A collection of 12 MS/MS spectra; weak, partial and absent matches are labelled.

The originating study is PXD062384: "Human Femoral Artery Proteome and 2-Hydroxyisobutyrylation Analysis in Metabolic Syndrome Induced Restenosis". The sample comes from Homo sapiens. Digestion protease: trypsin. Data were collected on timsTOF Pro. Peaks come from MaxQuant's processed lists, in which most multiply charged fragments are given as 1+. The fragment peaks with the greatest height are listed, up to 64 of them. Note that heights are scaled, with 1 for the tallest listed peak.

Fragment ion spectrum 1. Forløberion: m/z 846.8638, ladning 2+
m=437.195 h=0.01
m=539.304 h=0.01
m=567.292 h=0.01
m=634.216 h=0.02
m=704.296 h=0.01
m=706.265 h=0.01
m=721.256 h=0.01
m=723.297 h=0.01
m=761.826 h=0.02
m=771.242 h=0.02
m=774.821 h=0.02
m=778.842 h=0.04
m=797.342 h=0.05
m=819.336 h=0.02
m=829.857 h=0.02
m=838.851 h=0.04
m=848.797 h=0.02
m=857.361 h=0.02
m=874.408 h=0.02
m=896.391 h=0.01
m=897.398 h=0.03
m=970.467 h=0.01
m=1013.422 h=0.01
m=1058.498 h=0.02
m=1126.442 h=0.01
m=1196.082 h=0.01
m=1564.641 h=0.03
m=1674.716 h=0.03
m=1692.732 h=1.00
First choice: HSQTIDDPQC[+57.0215]PSGTK and a sodium ion in place of a proton (+21.982 Da), position not fixed by the fragments, probability 40%; none of these, probability 60%
Ions assigned: 567.292: b5+, 704.296: b6+, 723.297: b13++, 819.336: b7+, 874.408: y8+, 1126.442: y10+, 1692.732: precursor+

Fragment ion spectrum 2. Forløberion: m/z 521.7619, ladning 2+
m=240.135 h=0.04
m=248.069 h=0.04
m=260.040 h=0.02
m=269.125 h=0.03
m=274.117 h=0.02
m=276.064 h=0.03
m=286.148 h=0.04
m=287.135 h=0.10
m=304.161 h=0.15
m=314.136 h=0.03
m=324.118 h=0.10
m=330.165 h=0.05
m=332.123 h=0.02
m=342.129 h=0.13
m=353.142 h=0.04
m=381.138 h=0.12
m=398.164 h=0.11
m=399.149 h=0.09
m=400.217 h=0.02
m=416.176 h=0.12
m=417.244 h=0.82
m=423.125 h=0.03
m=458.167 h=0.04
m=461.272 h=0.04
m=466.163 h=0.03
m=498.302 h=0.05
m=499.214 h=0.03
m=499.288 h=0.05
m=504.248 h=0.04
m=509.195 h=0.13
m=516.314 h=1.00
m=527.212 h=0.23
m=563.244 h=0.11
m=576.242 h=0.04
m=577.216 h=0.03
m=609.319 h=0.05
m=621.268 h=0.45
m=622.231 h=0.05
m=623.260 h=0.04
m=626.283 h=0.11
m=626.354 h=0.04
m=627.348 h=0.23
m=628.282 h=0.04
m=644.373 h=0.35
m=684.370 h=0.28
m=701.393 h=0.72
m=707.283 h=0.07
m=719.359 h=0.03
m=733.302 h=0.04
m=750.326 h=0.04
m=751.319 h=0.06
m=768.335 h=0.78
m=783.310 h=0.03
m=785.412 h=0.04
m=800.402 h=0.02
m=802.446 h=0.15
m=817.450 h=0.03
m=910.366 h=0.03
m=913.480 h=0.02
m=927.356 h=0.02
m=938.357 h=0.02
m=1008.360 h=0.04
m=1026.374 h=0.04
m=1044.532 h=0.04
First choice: EE[-18.0106]TGQVLER, probability 45%; E[-18.0106]ETGQVLER, probability 40%
Localization is not certain.
Ions assigned (best match): 286.148: y2-H2O+, 287.135: y2-NH3+, 304.161: y2+, 314.136: a3+, 324.118: b3-H2O+, 342.129: b3+, 381.138: b4-H2O+, 398.164: E[-18.0106]TGQ internal, 399.149: b4+, 400.217: y3-NH3+, 417.244: y3+, 498.302: y4-H2O+, 499.214: a5+, 499.288: y4-NH3+, 509.195: b5-H2O+, 516.314: y4+, 527.212: b5+, 626.283: b6+, 626.354: y5-H2O+, 627.348: y5-NH3+, 644.373: y5+, 684.370: y6-NH3+, 701.393: y6+, 785.412: y7-NH3+, 802.446: y7+, 913.480: y8+

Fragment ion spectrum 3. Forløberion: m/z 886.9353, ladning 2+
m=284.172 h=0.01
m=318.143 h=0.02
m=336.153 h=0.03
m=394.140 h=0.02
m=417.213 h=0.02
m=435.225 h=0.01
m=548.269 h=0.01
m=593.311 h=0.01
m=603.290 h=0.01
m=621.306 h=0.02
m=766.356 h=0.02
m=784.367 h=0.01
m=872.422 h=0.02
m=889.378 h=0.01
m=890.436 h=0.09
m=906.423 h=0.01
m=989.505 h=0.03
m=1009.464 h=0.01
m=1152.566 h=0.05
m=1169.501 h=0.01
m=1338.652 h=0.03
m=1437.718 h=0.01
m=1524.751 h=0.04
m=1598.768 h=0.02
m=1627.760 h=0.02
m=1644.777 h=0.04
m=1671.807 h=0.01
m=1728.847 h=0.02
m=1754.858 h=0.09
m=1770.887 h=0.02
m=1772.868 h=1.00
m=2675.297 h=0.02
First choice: TFSVWYVPEVTGTHK and a sodium ion in place of a proton (+21.982 Da), position not fixed by the fragments, probability 90%
Ions assigned: 284.172: y2+, 318.143: b3-H2O+, 336.153: b3+, 417.213: b4-H2O+, 435.225: b4+, 593.311: a5+, 603.290: b5-H2O+, 621.306: b5+, 766.356: b6-H2O+, 784.367: b6+, 872.422: y8-H2O+, 890.436: y8+, 989.505: y9+, 1152.566: y10+, 1338.652: y11+, 1437.718: y12+, 1524.751: y13+, 1671.807: y14+, 1772.868: precursor+

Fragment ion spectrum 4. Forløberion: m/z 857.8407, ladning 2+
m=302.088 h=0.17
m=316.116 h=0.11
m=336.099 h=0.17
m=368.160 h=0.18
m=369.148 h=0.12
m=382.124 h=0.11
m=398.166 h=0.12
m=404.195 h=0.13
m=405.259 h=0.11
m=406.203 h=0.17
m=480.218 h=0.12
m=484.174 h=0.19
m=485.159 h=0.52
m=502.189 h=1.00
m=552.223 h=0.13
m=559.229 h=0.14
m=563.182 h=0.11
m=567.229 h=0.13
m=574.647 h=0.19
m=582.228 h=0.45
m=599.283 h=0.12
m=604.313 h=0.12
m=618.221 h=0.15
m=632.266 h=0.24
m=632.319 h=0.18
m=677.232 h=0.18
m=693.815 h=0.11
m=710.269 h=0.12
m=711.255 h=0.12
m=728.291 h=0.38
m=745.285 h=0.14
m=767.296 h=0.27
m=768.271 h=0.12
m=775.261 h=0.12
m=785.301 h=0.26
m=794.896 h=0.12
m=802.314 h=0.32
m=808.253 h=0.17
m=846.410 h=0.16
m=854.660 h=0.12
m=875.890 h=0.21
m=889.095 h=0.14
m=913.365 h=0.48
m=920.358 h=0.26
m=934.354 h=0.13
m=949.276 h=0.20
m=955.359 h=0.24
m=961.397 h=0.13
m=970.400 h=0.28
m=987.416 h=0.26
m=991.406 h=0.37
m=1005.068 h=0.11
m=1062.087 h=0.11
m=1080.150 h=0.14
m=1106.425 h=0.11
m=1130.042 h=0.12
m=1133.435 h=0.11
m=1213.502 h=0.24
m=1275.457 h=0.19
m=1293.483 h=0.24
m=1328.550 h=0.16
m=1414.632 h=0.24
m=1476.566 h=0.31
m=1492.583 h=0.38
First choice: NSNADPEGQGYC[+57.0215]QAGF, probability 99%
Molecular formula: C70H99N21O28S | Error: -1.2 ppm | Explained intensity: 51% | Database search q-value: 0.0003
Ions assigned: 369.148: b4-H2O+, 398.166: NADP internal, 404.195: y4-H2O+, 484.174: b5-H2O+, 485.159: b5-NH3+, 502.189: b5+, 582.228: y5+, 632.266: PEGQGY internal, 710.269: b7-H2O+, 711.255: b7-NH3+, 728.291: b7+, 745.285: y6+, 767.296: b8-H2O+, 768.271: b8-NH3+, 785.301: b8+, 802.314: y7+, 913.365: b9+, 970.400: b10+, 987.416: y9+, 1133.435: b11+, 1213.502: y11+, 1275.457: b12-H2O+, 1293.483: b12+, 1492.583: b14+

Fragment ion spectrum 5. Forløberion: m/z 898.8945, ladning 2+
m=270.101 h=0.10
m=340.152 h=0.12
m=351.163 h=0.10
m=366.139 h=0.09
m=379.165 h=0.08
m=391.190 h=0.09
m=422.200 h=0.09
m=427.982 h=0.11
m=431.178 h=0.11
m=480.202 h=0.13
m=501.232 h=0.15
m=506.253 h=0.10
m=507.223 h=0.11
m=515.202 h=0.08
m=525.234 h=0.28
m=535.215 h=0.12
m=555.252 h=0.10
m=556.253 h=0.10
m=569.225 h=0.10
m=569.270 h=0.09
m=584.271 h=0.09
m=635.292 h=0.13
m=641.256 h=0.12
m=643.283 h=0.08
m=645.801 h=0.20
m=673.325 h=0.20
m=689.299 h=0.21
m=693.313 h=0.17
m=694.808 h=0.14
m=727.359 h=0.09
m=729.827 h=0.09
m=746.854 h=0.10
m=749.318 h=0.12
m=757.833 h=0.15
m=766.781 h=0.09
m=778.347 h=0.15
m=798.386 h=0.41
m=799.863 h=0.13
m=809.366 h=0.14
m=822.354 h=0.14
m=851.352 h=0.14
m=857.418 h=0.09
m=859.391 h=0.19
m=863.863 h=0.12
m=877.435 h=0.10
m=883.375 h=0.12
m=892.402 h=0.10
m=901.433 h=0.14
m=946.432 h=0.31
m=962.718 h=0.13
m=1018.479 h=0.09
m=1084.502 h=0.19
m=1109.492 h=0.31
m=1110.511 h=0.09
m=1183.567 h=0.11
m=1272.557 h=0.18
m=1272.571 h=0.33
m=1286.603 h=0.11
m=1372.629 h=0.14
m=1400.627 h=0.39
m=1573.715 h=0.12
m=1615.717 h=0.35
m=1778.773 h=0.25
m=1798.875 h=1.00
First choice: C[+57.0215]HAGHLNGVYYQGGTY, probability 80%; none of these, probability 20%
Ions assigned: 270.101: a2+, 340.152: y3+, 379.165: y4-H2O+, 507.223: y5-H2O+, 525.234: y5+, 555.252: b10++, 749.318: b14-NH3++, 757.833: b14++, 851.352: y7+, 946.432: b9+, 1109.492: b10+, 1272.557: b11+, 1372.629: a12+, 1400.627: b12+, 1615.717: b15+

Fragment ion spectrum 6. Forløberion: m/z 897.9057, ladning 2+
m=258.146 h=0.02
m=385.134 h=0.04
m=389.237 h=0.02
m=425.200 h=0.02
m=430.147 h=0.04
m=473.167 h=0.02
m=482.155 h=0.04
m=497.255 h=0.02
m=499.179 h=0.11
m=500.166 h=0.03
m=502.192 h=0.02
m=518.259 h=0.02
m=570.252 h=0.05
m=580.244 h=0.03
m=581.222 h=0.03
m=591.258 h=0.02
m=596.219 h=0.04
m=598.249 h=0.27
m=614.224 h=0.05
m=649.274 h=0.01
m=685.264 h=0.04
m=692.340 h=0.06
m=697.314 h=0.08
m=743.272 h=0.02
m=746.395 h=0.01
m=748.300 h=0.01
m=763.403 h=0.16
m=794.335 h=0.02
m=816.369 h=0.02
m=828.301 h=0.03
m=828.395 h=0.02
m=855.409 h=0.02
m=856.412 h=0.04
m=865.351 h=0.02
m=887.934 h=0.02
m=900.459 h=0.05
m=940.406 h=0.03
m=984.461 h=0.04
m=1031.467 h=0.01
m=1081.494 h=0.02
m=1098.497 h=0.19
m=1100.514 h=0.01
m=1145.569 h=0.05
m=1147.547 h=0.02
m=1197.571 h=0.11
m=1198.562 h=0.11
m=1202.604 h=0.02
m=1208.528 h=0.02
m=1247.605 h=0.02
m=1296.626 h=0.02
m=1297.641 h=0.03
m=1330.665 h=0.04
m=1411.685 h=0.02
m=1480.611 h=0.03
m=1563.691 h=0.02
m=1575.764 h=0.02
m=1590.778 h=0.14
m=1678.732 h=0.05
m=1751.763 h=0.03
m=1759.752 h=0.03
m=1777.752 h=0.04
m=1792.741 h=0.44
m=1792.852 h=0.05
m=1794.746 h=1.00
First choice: [+26.0157]-DNENVVNEYSSELEK, probability 75%; none of these, probability 25%
Ions assigned: 258.146: y2-H2O+, 385.134: b3+, 389.237: y3+, 482.155: b4-NH3+, 499.179: b4+, 570.252: a5+, 580.244: b5-H2O+, 581.222: b5-NH3+, 598.249: b5+, 692.340: y6+, 697.314: b6+, 794.335: b7-NH3+, 855.409: y7+, 940.406: b8+, 984.461: y8+, 1098.497: y9+, 1197.571: y10+, 1296.626: y11+

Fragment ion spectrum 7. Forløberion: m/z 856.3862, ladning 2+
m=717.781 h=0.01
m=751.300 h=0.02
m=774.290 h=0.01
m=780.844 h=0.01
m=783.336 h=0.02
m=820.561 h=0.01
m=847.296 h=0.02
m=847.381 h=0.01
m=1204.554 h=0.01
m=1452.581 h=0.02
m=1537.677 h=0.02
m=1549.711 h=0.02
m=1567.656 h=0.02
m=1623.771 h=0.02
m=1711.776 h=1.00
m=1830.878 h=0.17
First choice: YSEKEDKYEEEIK with a sodium ion in place of a proton (+21.982 Da) (unlocalised), probability 40%; none of these, probability 60%
Ions assigned: 717.781: b11-H2O++, 774.290: b6+, 783.336: b12++, 847.381: precursor-H2O++, 1204.554: y9+, 1452.581: b11+, 1711.776: precursor+

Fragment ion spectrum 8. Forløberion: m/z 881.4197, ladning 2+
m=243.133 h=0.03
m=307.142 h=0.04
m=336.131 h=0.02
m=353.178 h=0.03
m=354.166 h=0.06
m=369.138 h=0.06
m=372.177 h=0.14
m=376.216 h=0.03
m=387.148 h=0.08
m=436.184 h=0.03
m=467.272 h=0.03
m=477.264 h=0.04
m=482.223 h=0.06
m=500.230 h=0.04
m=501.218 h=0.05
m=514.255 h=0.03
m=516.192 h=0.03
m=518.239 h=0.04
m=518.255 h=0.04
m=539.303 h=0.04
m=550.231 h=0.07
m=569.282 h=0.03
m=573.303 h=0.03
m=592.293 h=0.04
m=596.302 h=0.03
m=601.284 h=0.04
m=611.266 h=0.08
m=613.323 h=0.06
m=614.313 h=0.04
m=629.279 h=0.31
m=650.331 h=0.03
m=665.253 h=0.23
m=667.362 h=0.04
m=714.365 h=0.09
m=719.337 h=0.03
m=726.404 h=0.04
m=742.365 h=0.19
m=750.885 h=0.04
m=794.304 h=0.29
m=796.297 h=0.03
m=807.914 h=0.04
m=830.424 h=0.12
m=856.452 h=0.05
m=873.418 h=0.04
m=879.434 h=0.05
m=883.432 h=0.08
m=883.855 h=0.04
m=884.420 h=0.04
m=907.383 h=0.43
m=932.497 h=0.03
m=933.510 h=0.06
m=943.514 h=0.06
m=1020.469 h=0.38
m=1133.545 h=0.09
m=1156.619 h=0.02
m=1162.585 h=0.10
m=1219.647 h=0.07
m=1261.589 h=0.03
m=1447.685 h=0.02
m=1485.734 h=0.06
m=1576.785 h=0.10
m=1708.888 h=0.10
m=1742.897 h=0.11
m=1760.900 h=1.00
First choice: LEEEQIILEDQN[+0.9840]C[+57.0215]K, probability 70%; LEEEQIILEDQ[+0.9840]NC[+57.0215]K, probability 20%
Localization is not certain.
Ions assigned (best match): 243.133: b2+, 307.142: y2+, 354.166: b3-H2O+, 372.177: b3+, 501.218: b4+, 516.192: EEEQ internal, 550.231: y4+, 601.284: a5+, 611.266: b5-H2O+, 629.279: b5+, 665.253: y5+, 714.365: a6+, 742.365: b6+, 794.304: y6+, 907.383: y7+, 1020.469: y8+, 1133.545: y9+, 1261.589: y10+

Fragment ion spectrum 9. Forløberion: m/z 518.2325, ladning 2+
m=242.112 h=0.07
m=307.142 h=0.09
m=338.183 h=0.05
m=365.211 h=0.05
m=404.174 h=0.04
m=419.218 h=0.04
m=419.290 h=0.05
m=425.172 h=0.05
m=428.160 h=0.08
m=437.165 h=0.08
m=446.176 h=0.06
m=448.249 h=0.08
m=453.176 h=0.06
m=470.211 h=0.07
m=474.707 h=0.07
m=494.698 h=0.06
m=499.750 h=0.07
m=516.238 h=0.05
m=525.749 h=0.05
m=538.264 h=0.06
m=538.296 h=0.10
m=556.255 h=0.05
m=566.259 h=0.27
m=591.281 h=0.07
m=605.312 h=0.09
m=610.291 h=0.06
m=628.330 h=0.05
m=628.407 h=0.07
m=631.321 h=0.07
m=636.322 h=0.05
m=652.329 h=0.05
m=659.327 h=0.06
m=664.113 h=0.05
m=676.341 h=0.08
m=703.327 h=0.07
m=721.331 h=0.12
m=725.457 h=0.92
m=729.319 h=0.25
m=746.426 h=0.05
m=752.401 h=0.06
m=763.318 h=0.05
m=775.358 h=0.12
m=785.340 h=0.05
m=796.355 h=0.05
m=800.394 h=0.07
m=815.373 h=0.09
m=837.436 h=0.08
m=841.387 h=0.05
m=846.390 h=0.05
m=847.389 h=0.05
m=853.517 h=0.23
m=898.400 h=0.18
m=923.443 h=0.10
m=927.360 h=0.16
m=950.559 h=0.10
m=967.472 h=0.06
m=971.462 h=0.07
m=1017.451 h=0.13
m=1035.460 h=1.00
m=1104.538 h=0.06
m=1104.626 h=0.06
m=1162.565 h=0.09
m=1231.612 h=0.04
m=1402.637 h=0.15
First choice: HGEEIYC[+57.0215]K, probability 80%; none of these, probability 20%
Ions assigned: 307.142: y2+, 453.176: b4+, 470.211: y3+, 538.264: a5+, 566.259: b5+, 729.319: b6+, 841.387: y6+, 898.400: y7+, 1035.460: precursor+

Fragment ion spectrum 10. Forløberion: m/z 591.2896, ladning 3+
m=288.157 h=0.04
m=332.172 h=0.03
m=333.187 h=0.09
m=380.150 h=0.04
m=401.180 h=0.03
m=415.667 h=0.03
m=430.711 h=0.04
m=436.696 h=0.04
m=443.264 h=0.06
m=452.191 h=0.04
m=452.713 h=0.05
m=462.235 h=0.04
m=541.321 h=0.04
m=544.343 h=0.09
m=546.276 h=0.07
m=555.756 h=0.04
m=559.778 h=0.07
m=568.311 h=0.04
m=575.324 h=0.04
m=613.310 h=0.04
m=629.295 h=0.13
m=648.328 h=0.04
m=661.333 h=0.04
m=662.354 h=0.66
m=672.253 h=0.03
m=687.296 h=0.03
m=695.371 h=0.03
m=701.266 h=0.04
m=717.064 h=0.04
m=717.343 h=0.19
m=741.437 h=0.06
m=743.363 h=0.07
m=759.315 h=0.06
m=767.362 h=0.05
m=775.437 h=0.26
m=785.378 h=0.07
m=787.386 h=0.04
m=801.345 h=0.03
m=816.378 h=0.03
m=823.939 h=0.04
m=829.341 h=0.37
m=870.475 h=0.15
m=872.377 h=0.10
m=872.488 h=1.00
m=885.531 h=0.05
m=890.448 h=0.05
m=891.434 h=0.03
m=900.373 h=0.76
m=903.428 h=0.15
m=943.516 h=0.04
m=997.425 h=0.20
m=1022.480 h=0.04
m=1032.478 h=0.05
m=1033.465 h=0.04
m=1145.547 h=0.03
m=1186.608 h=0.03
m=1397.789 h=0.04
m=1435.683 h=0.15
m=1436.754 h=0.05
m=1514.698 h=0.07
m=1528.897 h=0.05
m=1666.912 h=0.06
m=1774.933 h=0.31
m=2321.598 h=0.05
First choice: C[+119.0041]LIHDGAAPISLEWK, probability 85%; none of these, probability 15%
Molecular formula: C78H122N20O23S2 | Error: +2.1 ppm | Explained intensity: 55% | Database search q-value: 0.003
Ions assigned: 333.187: y2+, 462.235: y3+, 555.756: b10++, 575.324: y4+, 662.354: y5+, 701.266: b5+, 775.437: y6+, 829.341: b7+, 872.377: a8+, 872.488: y7+, 900.373: b8+, 943.516: y8+, 997.425: b9+, 1186.608: y11+, 1436.754: y13+

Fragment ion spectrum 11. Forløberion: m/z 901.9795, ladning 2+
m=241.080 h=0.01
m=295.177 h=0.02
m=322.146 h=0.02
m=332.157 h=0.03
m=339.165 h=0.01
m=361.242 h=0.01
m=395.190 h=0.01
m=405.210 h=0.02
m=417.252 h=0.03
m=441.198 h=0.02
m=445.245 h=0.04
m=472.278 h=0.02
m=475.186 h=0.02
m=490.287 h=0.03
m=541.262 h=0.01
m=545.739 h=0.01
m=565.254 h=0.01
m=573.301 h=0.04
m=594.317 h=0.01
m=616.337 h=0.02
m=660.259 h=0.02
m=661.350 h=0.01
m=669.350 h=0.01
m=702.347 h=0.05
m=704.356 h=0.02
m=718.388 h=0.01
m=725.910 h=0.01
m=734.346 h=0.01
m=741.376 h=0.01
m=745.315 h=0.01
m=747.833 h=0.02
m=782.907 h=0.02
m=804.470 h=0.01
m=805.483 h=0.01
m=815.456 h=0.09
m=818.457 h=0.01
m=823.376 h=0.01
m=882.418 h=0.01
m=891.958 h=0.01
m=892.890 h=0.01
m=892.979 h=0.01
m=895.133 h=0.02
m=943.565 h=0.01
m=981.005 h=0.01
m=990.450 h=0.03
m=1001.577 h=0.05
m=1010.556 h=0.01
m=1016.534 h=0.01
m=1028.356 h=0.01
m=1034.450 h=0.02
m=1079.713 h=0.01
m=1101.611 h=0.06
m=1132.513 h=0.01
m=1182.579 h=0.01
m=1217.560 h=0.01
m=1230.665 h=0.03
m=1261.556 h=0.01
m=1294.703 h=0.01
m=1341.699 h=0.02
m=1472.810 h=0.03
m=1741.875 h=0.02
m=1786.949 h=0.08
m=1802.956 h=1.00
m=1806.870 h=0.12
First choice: [+26.0157]-AAYLQETGKPLDETLK, probability 85%; none of these, probability 15%
Error: -1.0 ppm | Explained intensity: 61% | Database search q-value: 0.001
Ions assigned: 332.157: b3+, 361.242: y3+, 417.252: a4+, 445.245: b4+, 472.278: y8++, 490.287: y4+, 573.301: b5+, 702.347: b6+, 718.388: y6+, 815.456: y7+, 892.979: precursor-H2O++, 1101.611: y10+, 1230.665: y11+, 1341.699: y12-NH3+, 1802.956: precursor+

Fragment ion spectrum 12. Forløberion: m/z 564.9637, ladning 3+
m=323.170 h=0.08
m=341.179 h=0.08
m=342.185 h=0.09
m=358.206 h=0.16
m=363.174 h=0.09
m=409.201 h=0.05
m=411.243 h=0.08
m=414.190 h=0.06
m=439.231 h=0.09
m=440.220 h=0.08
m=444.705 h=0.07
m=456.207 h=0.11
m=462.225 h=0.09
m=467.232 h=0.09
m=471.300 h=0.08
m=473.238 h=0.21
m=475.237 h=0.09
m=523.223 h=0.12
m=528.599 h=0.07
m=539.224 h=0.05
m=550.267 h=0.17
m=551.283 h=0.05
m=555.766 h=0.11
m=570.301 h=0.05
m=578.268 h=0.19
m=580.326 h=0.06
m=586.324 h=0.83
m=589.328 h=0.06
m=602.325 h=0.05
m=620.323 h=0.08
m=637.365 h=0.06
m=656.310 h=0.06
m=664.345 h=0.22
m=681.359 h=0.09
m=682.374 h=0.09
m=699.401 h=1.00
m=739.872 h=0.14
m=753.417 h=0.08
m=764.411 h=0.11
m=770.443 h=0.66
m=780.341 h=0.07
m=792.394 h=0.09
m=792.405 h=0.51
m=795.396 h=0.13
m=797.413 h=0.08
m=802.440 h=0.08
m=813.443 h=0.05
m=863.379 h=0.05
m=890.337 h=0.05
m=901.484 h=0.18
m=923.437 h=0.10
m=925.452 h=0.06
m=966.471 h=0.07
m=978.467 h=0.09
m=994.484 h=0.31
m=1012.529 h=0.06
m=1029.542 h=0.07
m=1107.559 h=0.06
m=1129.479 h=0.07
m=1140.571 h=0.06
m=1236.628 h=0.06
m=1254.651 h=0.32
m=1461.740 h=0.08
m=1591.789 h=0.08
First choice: TLSHPQQMALLDQT[-18.0106]K, probability 75%; TLSHPQQMALLD[-18.0106]QTK, probability 10%
Localization is not certain.
Ions assigned (best match): 341.179: y3-NH3+, 358.206: y3+, 439.231: b4+, 456.207: y4-NH3+, 462.225: b8++, 473.238: y4+, 570.301: y10-H2O++, 586.324: y5+, 602.325: b11-NH3++, 664.345: b6+, 682.374: y6-NH3+, 699.401: y6+, 739.872: y13++, 753.417: y7-NH3+, 764.411: a7+, 770.443: y7+, 792.405: b7+, 901.484: y8+, 923.437: b8+, 994.484: b9+, 1012.529: y9-NH3+, 1029.542: y9+, 1107.559: b10+, 1140.571: y10-NH3+, 1236.628: y11-H2O+, 1254.651: y11+, 1461.740: y13-NH3+